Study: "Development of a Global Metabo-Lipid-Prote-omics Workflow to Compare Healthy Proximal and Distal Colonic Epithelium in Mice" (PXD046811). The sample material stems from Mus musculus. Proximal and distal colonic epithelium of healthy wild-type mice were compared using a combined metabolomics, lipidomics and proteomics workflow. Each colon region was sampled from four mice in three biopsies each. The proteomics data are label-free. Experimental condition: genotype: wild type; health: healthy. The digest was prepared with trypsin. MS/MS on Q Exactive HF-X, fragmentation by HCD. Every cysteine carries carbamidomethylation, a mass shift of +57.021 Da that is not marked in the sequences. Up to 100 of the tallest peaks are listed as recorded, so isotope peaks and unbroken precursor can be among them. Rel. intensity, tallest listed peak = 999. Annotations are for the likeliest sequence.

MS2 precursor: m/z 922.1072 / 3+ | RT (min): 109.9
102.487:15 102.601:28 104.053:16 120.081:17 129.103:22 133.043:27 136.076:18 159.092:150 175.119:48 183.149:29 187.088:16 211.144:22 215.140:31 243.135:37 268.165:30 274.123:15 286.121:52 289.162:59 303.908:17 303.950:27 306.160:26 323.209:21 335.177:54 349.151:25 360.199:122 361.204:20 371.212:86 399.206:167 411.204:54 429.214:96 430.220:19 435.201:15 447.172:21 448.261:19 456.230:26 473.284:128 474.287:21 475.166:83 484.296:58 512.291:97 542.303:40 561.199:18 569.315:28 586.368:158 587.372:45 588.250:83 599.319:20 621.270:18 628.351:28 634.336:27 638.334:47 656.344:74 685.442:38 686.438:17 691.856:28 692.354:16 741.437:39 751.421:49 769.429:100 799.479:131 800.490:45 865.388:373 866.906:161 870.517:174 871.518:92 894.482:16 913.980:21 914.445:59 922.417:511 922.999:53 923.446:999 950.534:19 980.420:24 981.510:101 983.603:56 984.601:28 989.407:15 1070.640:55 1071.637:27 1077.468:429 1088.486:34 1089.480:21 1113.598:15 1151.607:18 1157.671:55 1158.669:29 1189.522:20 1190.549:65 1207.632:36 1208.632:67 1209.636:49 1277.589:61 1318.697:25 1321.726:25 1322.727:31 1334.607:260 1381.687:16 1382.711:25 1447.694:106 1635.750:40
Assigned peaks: y1 at 175.12, y2 at 289.16, y3 at 360.20, y4 at 473.28, y5 at 586.37, y6 at 685.44, y7 at 799.48, y8 at 870.52, y9 at 983.60, y10 at 1070.64, y11 at 1157.67, b2 at 243.14, b3 at 429.21, b4 at 542.30, b5 at 599.32, b8 at 989.41, b9 at 1088.49, b10 at 1189.52, b3-H2O at 411.20, a2 at 215.14, imm. C(cam) at 133.04, imm. W at 159.09, y3 13C at 361.20, b3 13C at 430.22, y4 13C at 474.29, y5 13C at 587.37, y8 13C at 871.52, y9 13C at 984.60, y10 13C at 1071.64, b9 13C at 1089.48, y11 13C at 1158.67
Possible sequences:
1) ELWLGDCDVTNSGCSSLANVLLANR	0.99
Mods: only the fixed ones
Formula: C115H186N34O41S2
Error: +1.5 ppm
Intensity explained: 26%
Bond coverage: 18 of 24
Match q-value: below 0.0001
Species: Mus musculus
Observed mass: 2763.300 Da
Residues whose order the peaks leave open: E1-L2, D6-D8, N11-C14